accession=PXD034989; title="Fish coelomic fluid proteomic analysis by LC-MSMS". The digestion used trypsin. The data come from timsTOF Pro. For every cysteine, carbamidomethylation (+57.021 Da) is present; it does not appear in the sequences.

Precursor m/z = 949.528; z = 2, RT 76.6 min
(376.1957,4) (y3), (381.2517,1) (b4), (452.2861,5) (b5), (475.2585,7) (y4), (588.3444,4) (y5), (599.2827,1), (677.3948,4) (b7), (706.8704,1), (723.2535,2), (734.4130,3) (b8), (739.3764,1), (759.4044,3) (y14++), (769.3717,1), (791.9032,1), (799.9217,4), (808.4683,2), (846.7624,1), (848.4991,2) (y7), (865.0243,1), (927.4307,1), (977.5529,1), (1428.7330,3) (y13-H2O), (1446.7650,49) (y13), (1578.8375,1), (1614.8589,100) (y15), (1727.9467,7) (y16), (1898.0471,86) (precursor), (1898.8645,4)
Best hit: LGIPAPQGSTQLFIVSNR - very high, 99%
PTMs: none | Molecular formula: C85H140N24O25 | Calculated monoisotopic mass: 1897.0421 Da | Backbone bonds with an ion: 10 of 17 | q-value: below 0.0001 | From protein: Pumilio homolog 2-like (LOC115175039, A0A674EF59) | Precursor neutral mass: 1897.041 Da